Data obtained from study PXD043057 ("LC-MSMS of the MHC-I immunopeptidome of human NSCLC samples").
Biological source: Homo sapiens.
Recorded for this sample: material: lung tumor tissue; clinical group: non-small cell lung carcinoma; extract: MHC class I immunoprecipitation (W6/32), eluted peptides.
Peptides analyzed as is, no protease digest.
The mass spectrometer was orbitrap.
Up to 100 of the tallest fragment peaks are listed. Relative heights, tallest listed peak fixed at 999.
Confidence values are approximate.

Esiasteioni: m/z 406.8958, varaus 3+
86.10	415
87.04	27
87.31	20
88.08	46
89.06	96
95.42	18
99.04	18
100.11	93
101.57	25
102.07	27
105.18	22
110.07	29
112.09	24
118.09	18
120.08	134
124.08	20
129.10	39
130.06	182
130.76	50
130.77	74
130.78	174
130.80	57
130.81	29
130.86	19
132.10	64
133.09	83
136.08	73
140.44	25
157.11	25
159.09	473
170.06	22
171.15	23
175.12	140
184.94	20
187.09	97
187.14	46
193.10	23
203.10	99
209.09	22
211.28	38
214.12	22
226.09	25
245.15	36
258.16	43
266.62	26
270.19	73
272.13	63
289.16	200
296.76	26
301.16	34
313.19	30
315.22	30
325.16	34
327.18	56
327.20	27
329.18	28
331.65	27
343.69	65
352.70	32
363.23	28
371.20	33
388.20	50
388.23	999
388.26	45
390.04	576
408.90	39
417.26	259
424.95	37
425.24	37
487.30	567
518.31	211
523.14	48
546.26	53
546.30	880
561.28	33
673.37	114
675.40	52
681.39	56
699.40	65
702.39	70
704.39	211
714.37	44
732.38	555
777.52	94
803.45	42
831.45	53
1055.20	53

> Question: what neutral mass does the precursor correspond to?
In daltons, 1217.666, from (m/z − 1.00728) × 3.

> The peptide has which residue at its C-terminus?
Arginine (R)

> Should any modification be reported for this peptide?
None to report.

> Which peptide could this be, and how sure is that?
RLFEWVVNR
Match confidence: 99%
Close rivals: n/a

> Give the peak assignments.
175.12 (y1+); 289.16 (y2+); 388.23 (y3+); 487.30 (y4+); 673.37 (y5+); 270.19 (b2+); 417.26 (b3+); 546.30 (b4+); 732.38 (b5+); 831.45 (b6+); 157.11 (y1-H2O+); 272.13 (y2-NH3+); 371.20 (y3-NH3+); 714.37 (b5-H2O+); 518.31 (a4+); 704.39 (a5+); 214.12 (int. VN); 313.19 (int. VVN); 86.10 (imm L/I); 112.09 (imm R-NH3); 120.08 (imm F); 159.09 (imm W)

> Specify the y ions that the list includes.
y1, y2, y3, y4 and y5.

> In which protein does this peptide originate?
Unconventional myosin-Ig (MYO1G, B0I1T2), residues 362 to 370.

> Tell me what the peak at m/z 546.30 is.
The peak at m/z 546.30 is b4+: the first 4 residues (RLFE), charge 1+.

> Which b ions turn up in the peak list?
b2, b3, b4, b5 and b6.